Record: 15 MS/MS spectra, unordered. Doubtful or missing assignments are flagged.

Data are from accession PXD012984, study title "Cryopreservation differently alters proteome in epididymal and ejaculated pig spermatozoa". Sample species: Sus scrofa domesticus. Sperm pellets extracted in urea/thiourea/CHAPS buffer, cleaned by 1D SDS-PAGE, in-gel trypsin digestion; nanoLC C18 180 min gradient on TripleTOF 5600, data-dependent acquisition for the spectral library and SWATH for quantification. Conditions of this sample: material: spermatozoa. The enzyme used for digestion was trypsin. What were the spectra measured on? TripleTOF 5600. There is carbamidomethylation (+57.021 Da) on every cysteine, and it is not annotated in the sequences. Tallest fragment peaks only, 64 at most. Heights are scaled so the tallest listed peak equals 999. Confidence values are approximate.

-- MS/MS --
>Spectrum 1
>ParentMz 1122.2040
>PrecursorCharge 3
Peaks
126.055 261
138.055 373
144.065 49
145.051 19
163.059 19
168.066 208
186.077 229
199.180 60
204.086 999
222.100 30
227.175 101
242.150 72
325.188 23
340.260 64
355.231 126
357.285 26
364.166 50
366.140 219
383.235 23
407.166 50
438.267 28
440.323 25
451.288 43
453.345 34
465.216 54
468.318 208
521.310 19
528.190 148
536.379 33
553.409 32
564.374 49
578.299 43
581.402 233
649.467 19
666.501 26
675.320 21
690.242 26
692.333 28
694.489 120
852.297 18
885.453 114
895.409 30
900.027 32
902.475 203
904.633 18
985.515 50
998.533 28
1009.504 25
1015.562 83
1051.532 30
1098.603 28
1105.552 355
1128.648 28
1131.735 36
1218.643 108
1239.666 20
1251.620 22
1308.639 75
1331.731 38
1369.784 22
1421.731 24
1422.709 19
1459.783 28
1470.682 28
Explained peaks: none made
Proposed peptide: no confident match

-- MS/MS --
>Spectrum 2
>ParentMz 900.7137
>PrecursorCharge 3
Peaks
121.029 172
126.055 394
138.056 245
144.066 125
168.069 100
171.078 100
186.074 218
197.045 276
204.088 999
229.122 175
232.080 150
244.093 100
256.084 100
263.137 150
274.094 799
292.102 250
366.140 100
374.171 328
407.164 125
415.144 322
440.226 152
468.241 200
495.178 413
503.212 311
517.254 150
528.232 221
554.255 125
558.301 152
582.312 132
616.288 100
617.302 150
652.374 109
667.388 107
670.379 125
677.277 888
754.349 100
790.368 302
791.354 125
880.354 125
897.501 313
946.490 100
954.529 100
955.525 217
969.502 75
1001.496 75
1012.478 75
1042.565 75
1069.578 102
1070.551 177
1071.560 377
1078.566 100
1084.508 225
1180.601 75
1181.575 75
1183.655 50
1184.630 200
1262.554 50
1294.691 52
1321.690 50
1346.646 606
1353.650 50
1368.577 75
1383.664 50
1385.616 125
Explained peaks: 263.14 -> y2; 677.28 -> y6; 790.37 -> y7; 670.38 -> b7; 969.50 -> b10; 1084.51 -> b11; 1181.58 -> b12; 652.37 -> b7-H2O; 138.06 -> HexNAc fragment oxonium; 144.07 -> HexNAc fragment oxonium; 168.07 -> HexNAc-2H2O oxonium; 186.07 -> HexNAc-H2O oxonium; 204.09 -> HexNAc oxonium; 274.09 -> NeuAc-H2O oxonium; 292.10 -> NeuAc oxonium; 366.14 -> HexHexNAc oxonium; 517.25 -> Y1^3+; 1346.65 -> Y0; 415.14 -> internal PSDD
Proposed peptide: EGLASVLPSDDPF and O-linked sugar of composition HexNAc3Hex1NeuAc2 (+1353.482 Da), position not fixed by the fragments
Confidence: 90%

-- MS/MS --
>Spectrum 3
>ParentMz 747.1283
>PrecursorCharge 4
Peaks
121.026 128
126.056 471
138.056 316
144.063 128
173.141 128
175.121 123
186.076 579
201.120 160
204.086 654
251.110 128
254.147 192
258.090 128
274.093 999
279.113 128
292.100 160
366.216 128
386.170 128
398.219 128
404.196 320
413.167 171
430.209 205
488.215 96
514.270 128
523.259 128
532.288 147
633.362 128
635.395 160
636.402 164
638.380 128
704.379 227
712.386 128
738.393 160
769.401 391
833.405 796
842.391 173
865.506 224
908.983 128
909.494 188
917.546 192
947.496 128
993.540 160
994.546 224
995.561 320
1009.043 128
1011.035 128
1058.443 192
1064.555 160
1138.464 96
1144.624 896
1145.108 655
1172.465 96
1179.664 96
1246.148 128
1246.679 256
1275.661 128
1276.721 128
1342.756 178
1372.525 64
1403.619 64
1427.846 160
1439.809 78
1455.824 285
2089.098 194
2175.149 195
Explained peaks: 404.20 -> y3; 532.29 -> y4; 833.41 -> y7; 908.98 -> y16^2+; 1009.04 -> y18^2+; 2175.15 -> y20; 201.12 -> b2; 1342.76 -> b13; 1455.82 -> b14; 769.40 -> y7-CH4SO; 1439.81 -> y13-CH4SO; 254.15 -> b3-H2O; 1427.85 -> a14; 138.06 -> HexNAc fragment oxonium; 186.08 -> HexNAc-H2O oxonium; 204.09 -> HexNAc oxonium; 274.09 -> NeuAc-H2O oxonium; 292.10 -> NeuAc oxonium; 1144.62 -> Y0^2+; 1246.15 -> Y1^2+; 258.09 -> internal PC; 430.21 -> internal PGM[Oxidation]K
Proposed peptide: ISASLEALTQSKLIPGM[Oxidation]KPCK, carrying O-linked sugar of composition HexNAc2NeuAc1 (+697.254 Da) at an undetermined site
Confidence: 90%

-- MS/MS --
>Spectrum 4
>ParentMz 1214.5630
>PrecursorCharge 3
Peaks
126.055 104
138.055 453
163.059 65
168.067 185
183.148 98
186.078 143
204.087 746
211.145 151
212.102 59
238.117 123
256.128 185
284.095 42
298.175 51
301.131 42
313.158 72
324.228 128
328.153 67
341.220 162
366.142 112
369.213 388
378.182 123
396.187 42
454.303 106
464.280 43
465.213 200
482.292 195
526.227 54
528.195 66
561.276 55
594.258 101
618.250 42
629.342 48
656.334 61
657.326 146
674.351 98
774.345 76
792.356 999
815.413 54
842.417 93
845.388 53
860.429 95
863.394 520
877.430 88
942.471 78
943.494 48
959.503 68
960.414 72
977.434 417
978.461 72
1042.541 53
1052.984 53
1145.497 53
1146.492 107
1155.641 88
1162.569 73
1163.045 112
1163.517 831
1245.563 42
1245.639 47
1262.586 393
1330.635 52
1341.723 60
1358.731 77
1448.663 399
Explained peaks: none made
Proposed peptide: unassigned

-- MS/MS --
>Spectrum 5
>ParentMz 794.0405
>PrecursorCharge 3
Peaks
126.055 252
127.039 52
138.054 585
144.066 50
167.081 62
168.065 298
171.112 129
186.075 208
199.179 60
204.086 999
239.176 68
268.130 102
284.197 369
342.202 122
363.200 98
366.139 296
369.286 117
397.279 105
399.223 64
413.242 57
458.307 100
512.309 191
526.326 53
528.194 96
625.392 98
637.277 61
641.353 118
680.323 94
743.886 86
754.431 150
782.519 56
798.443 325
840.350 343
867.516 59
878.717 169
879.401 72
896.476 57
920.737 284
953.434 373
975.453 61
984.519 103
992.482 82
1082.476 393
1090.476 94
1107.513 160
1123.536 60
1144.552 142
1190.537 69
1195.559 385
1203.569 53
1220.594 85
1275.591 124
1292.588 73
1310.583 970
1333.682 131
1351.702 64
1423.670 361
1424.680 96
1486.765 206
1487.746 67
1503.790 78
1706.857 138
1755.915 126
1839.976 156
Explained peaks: 363.20 -> y3; 637.28 -> y5; 879.40 -> y7; 992.48 -> y8; 1107.51 -> y9; 1220.59 -> y10; 1333.68 -> y11; 171.11 -> b2; 284.20 -> b3; 397.28 -> b4; 512.31 -> b5; 625.39 -> b6; 754.43 -> b7; 867.52 -> b8; 975.45 -> y8-NH3; 1090.48 -> y9-NH3; 1203.57 -> y10-NH3; 369.29 -> a4; 138.05 -> HexNAc fragment oxonium; 144.07 -> HexNAc fragment oxonium; 168.07 -> HexNAc-2H2O oxonium; 186.08 -> HexNAc-H2O oxonium; 204.09 -> HexNAc oxonium; 366.14 -> HexHexNAc oxonium; 528.19 -> Hex2HexNAc oxonium; 1503.79 -> Y0; 1706.86 -> Y1; 342.20 -> internal LID; 413.24 -> internal ALID
Proposed peptide: VALIDLELCNSTR with an N-glycan of about 876 Da, composition not settled
Confidence: 90%

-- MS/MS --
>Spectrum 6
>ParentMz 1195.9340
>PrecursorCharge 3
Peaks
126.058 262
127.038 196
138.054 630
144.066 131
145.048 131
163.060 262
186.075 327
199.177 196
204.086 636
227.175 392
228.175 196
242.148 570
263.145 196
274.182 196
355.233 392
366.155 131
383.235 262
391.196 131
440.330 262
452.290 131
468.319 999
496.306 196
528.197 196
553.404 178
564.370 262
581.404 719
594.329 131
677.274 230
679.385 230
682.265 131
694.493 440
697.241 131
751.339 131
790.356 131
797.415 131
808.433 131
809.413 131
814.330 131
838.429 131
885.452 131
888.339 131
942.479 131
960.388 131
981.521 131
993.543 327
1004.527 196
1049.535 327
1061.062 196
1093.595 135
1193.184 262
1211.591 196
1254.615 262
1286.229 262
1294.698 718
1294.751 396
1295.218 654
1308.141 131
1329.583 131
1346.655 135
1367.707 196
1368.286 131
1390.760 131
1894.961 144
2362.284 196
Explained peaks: 274.18 -> y2; 679.39 -> y5; 808.43 -> y6; 993.54 -> y8; 1254.62 -> y10; 1367.71 -> y11; 227.18 -> b2; 468.32 -> b4; 581.40 -> b5; 694.49 -> b6; 564.37 -> b5-NH3; 199.18 -> a2; 138.05 -> HexNAc fragment oxonium; 144.07 -> HexNAc fragment oxonium; 186.08 -> HexNAc-H2O oxonium; 204.09 -> HexNAc oxonium; 528.20 -> Hex2HexNAc oxonium; 1193.18 -> Y0^2+; 1294.70 -> Y1^2+; 355.23 -> internal ILQ; 452.29 -> internal QILP
Proposed peptide: IILQILPLNLTCGKEYLEVR carrying about 1200 Da of N-glycan of unsettled composition
Confidence: 90%

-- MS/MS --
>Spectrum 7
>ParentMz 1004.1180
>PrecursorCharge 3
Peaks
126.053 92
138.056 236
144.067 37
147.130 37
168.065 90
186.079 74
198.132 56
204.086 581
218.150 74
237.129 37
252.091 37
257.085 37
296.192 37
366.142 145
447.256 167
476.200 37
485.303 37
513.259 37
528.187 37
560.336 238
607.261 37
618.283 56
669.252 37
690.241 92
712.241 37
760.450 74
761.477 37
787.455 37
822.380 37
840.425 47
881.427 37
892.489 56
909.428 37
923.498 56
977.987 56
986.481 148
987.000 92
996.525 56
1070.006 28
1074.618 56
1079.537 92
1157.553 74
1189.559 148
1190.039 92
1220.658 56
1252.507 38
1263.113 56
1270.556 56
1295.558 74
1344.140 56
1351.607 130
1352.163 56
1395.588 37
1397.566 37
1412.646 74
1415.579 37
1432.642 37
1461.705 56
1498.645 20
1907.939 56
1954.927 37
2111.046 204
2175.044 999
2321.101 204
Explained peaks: 218.15 -> y2; 447.26 -> y4; 560.34 -> y5; 760.45 -> y7; 1412.65 -> b11; 513.26 -> b4-CH4SO; 1295.56 -> b10-H2O; 1395.59 -> b11-NH3; 1461.71 -> b12-CH4SO; 138.06 -> HexNAc fragment oxonium; 144.07 -> HexNAc fragment oxonium; 168.07 -> HexNAc-2H2O oxonium; 186.08 -> HexNAc-H2O oxonium; 204.09 -> HexNAc oxonium; 366.14 -> HexHexNAc oxonium; 528.19 -> Hex2HexNAc oxonium; 986.48 -> Y0^2+; 1189.56 -> Y2^2+; 1351.61 -> Y4^2+; 1432.64 -> Y5^2+; 2175.04 -> Y1; 2321.10 -> Y1+Fuc
Proposed peptide: M[Oxidation]RCLQN[Glycan:HexNAc2Hex3Fuc1]ETYTVLTQAK
Confidence: 90%
PTMs: oxidation on M1 and an N-glycan of composition HexNAc2Hex3Fuc1 on N6 | Share of listed intensity explained: 62% | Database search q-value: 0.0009

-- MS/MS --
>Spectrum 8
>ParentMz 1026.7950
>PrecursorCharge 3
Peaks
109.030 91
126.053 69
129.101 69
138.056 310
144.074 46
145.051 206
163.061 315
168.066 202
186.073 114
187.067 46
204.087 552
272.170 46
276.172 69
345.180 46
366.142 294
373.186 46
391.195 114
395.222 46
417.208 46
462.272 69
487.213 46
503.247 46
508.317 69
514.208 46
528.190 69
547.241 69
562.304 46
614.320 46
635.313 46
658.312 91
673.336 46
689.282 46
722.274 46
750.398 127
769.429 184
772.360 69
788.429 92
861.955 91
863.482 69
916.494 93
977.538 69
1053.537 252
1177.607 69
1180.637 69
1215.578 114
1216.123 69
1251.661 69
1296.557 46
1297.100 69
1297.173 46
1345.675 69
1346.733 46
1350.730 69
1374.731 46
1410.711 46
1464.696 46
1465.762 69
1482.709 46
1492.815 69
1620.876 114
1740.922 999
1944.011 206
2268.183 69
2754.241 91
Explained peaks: 508.32 -> y4; 863.48 -> y7; 977.54 -> y8; 276.17 -> b2; 391.20 -> b3; 788.43 -> b7; 916.49 -> b8; 1177.61 -> b10; 129.10 -> y1-H2O; 373.19 -> b3-H2O; 658.31 -> b6-NH3; 1374.73 -> b12-NH3; 138.06 -> HexNAc fragment oxonium; 168.07 -> HexNAc-2H2O oxonium; 186.07 -> HexNAc-H2O oxonium; 204.09 -> HexNAc oxonium; 366.14 -> HexHexNAc oxonium; 528.19 -> Hex2HexNAc oxonium; 769.43 -> Y0^2+; 1053.54 -> Y3^2+; 1215.58 -> Y5^2+; 1740.92 -> Y1; 1944.01 -> Y2
Proposed peptide: KFDVANIQN[Glycan:HexNAc2Hex7]FTLK
Confidence: 90%
PTMs: an N-glycan of composition HexNAc2Hex7 on N9 | Share of listed intensity explained: 59% | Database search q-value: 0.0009

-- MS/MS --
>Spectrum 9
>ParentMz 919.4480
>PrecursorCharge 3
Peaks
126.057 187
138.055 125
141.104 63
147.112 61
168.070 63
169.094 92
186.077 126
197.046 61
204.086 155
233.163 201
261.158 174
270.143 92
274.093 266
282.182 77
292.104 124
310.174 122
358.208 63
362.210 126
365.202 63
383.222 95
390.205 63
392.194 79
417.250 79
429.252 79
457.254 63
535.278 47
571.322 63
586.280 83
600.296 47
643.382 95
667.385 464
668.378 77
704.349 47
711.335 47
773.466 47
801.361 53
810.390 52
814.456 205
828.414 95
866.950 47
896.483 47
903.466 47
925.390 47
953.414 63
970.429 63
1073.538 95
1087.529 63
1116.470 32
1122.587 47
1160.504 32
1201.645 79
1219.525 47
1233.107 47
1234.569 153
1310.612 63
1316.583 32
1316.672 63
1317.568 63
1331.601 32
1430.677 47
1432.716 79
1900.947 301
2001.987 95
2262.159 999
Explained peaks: 147.11 -> y1; 310.17 -> y2; 667.39 -> y5; 814.46 -> y6; 457.25 -> y7^2+; 1073.54 -> y8; 1201.65 -> y9; 1316.67 -> y10; 810.39 -> y13^2+; 866.95 -> y14^2+; 1900.95 -> y16; 2001.99 -> y17; 261.16 -> b2; 362.21 -> b3; 643.38 -> b6; 896.48 -> y7-NH3; 1430.68 -> b13-H2O; 233.16 -> a2; 138.06 -> HexNAc fragment oxonium; 186.08 -> HexNAc-H2O oxonium; 204.09 -> HexNAc oxonium; 274.09 -> NeuAc-H2O oxonium; 292.10 -> NeuAc oxonium; 1233.11 -> Y1^2+; 2262.16 -> Y0; 270.14 -> internal TPA; 282.18 -> internal PAI; 392.19 -> internal FPF
Proposed peptide: FLTPAITSDDKCVFPFIYK + O-linked sugar of composition HexNAc1NeuAc1 (+494.175 Da) (site open)
Confidence: 90%

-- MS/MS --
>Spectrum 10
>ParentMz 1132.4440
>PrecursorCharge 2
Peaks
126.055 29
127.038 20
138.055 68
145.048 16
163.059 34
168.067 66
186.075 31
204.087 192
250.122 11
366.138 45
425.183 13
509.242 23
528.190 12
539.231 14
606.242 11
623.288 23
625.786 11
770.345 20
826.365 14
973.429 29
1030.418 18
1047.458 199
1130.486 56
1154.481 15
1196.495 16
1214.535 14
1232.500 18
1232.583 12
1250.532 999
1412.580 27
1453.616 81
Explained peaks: 509.24 -> y4; 623.29 -> y5; 770.35 -> y6; 425.18 -> b3; 539.23 -> b4; 250.12 -> a2; 138.06 -> HexNAc fragment oxonium; 168.07 -> HexNAc-2H2O oxonium; 186.08 -> HexNAc-H2O oxonium; 204.09 -> HexNAc oxonium; 366.14 -> HexHexNAc oxonium; 528.19 -> Hex2HexNAc oxonium; 1047.46 -> Y0; 1250.53 -> Y1; 1453.62 -> Y2
Proposed peptide: NYFN[Glycan:HexNAc2Hex5]CTTK
Confidence: 90%
PTMs: an N-glycan of composition HexNAc2Hex5 on N4 | Share of listed intensity explained: 84% | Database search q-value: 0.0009 | Protein's organism: Sus scrofa

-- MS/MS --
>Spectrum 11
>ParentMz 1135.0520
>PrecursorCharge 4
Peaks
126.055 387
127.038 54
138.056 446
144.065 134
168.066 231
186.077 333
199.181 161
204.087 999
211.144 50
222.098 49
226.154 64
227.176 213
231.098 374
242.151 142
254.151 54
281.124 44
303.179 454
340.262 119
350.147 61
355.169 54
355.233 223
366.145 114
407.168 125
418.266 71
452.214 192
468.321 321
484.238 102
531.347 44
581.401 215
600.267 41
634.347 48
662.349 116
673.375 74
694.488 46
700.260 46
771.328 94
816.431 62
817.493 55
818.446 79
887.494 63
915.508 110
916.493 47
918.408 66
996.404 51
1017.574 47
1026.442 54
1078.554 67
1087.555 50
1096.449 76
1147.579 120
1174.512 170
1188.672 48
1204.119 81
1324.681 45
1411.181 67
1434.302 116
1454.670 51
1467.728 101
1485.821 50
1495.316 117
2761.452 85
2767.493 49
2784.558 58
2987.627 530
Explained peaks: 303.18 -> y2; 673.38 -> y5; 915.51 -> y7; 1078.55 -> y8; 227.18 -> b2; 340.26 -> b3; 468.32 -> b4; 581.40 -> b5; 694.49 -> b6; 199.18 -> a2; 138.06 -> HexNAc fragment oxonium; 144.07 -> HexNAc fragment oxonium; 168.07 -> HexNAc-2H2O oxonium; 186.08 -> HexNAc-H2O oxonium; 204.09 -> HexNAc oxonium; 366.15 -> HexHexNAc oxonium; 2784.56 -> Y0; 2987.63 -> Y1; 211.14 -> internal LP; 242.15 -> internal LQ; 355.23 -> internal ILQ
Proposed peptide: IILQILPLNLTCGKEYLEVRDQR, glycosylated (about 1753 Da of glycan, composition uncertain)
Confidence: 90%

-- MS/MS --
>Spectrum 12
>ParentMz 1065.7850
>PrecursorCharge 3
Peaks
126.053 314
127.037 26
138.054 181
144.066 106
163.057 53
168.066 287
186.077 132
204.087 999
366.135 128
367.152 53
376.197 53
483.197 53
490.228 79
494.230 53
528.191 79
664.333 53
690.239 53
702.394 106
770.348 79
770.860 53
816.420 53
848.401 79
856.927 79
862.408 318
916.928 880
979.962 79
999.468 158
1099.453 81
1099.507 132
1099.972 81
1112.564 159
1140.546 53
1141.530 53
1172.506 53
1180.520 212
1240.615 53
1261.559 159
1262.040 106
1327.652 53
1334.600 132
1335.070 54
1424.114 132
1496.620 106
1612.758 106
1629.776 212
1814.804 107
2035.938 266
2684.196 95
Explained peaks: 376.20 -> y3; 490.23 -> y4; 702.39 -> y6; 862.41 -> y7; 999.47 -> y8; 1112.56 -> y9; 1240.62 -> y10; 1327.65 -> y11; 664.33 -> y11^2+; 1140.55 -> b10; 138.05 -> HexNAc fragment oxonium; 144.07 -> HexNAc fragment oxonium; 168.07 -> HexNAc-2H2O oxonium; 186.08 -> HexNAc-H2O oxonium; 204.09 -> HexNAc oxonium; 366.14 -> HexHexNAc oxonium; 528.19 -> Hex2HexNAc oxonium; 916.93 -> Y1^2+; 1099.51 -> Y3^2+; 1180.52 -> Y4^2+; 1261.56 -> Y5^2+; 1629.78 -> Y0; 2035.94 -> Y2
Proposed peptide: TNSSQLHCVLNSNR, glycosylated (about 1566 Da of glycan, composition uncertain)
Confidence: 90%

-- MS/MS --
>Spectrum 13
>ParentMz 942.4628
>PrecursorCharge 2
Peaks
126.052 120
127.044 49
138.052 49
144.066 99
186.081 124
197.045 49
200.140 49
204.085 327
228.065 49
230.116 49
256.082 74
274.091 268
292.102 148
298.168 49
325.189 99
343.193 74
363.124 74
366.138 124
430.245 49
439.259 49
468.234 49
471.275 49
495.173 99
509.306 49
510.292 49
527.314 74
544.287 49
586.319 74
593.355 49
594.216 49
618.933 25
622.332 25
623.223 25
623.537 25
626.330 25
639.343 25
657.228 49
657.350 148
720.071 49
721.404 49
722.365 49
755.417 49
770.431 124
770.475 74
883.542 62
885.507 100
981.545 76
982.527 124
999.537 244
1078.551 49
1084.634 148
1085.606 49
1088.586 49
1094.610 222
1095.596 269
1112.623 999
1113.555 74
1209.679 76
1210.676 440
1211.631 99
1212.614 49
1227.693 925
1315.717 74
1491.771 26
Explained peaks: 230.12 -> b2; 343.19 -> b3; 527.31 -> b5; 885.51 -> b8; 999.54 -> b9; 1112.62 -> b10; 325.19 -> b3-H2O; 439.26 -> b4-NH3; 509.31 -> b5-H2O; 510.29 -> b5-NH3; 981.55 -> b9-H2O; 982.53 -> b9-NH3; 1094.61 -> b10-H2O; 1095.60 -> b10-NH3; 1084.63 -> a10; 144.07 -> HexNAc fragment oxonium; 204.09 -> HexNAc oxonium; 274.09 -> NeuAc-H2O oxonium; 292.10 -> NeuAc oxonium; 366.14 -> HexHexNAc oxonium; 657.23 -> HexHexNAcNeuAc oxonium; 1227.69 -> Y0
Proposed peptide: QTIIATEKNIP with O-linked sugar of composition HexNAc1Hex1NeuAc1 (+656.228 Da); the site is not settled
Confidence: 90%

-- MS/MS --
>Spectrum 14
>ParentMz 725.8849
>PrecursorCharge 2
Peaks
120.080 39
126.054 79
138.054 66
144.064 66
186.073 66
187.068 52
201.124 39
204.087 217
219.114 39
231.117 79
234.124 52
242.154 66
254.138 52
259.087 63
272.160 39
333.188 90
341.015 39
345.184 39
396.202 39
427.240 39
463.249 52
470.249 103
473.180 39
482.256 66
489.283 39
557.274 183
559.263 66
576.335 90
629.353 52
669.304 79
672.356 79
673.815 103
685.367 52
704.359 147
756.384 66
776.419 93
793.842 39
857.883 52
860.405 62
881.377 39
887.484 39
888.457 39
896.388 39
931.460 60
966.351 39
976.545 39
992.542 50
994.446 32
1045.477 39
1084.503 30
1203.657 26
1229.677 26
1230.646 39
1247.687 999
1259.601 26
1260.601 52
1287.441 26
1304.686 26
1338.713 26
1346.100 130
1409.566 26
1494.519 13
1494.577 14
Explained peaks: 463.25 -> y4; 576.34 -> y5; 776.42 -> y7; 976.55 -> y9; 201.12 -> b2; 272.16 -> b3; 672.36 -> b7; 629.35 -> y6-H2O; 138.05 -> HexNAc fragment oxonium; 144.06 -> HexNAc fragment oxonium; 186.07 -> HexNAc-H2O oxonium; 204.09 -> HexNAc oxonium; 1247.69 -> Y0
Proposed peptide: ISASLEALTQSK with O-linked sugar of composition HexNAc1 (+203.079 Da); the site is not settled
Confidence: 90%

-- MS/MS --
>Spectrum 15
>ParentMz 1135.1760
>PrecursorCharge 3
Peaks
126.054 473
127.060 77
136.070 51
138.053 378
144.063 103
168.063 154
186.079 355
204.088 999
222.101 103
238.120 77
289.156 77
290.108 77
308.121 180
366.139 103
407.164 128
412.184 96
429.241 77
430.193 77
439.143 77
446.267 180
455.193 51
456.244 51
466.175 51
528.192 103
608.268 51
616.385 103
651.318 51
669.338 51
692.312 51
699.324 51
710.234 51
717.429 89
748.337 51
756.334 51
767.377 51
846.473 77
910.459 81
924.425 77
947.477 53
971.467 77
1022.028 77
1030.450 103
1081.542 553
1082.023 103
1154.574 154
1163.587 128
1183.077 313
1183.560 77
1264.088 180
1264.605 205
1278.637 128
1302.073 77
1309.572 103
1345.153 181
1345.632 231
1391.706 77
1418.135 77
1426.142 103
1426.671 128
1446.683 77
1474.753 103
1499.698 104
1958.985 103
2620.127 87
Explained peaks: 446.27 -> y4; 616.39 -> y6; 717.43 -> y7; 846.47 -> y8; 1391.71 -> y13; 308.12 -> b3; 455.19 -> b4; 429.24 -> y4-NH3; 290.11 -> b3-H2O; 651.32 -> b6-H2O; 692.31 -> b13-NH3^2+; 138.05 -> HexNAc fragment oxonium; 144.06 -> HexNAc fragment oxonium; 168.06 -> HexNAc-2H2O oxonium; 186.08 -> HexNAc-H2O oxonium; 204.09 -> HexNAc oxonium; 366.14 -> HexHexNAc oxonium; 528.19 -> Hex2HexNAc oxonium; 1081.54 -> Y1^2+; 1154.57 -> Y1+Fuc^2+; 1183.08 -> Y2^2+; 1264.09 -> Y3^2+; 1345.15 -> Y4^2+; 1426.14 -> Y5^2+; 1958.99 -> Y0
Proposed peptide: GSYFITSKDN[Glycan:HexNAc4Hex3Fuc1]ETGITGIR
Confidence: 90%
PTMs: an N-glycan of composition HexNAc4Hex3Fuc1 on N10 | Share of listed intensity explained: 56% | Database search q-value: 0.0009